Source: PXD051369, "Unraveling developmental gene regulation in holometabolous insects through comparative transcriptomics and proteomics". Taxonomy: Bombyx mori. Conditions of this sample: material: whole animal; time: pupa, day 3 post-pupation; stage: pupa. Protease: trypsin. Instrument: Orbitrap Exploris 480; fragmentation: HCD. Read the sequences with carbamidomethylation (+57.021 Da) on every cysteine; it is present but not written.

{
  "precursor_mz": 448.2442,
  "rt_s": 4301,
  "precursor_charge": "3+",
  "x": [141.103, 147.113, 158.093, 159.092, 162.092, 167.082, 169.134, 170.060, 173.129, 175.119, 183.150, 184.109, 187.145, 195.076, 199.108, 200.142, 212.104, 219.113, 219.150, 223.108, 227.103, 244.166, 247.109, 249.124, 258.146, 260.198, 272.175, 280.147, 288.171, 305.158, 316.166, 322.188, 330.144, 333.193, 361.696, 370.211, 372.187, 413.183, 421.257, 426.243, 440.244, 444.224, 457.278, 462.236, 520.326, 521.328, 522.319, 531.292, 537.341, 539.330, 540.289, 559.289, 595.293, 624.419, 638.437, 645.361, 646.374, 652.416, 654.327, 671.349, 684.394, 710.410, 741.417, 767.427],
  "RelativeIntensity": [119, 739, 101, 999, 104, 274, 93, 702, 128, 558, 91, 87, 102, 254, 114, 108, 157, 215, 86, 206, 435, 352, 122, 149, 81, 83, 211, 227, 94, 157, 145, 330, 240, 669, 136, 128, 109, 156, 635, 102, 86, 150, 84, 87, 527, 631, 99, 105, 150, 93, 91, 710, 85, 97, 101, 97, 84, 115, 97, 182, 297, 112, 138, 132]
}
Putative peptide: WIKENIPEWK
Reliability: confident
PTMs: none; Molecular formula: C65H95N15O16; Theoretical neutral mass: 1341.7081 Da; Mass error: +2.0 ppm; Explained intensity: 33%; Cleavages seen: 5 of 9; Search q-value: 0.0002; Protein match: ribose-phosphate diphosphokinase (733021, Q1HPL4); Residues: 178-187; Residues whose order the peaks leave open: W1-N5
Annotated peaks: [(147.113, "y(1)"), (333.193, "y(2)"), (462.236, "y(3)"), (559.289, "y(4)"), (280.147, "y(4)++"), (671.349, "b(5)"), (316.166, "y(2)-NH3"), (444.224, "y(3)-H2O"), (223.108, "y(3)-NH3++"), (654.327, "b(5)-NH3"), (272.175, "a(2)"), (372.187, "internal KEN"), (413.183, "internal PEW"), (159.092, "imm W")]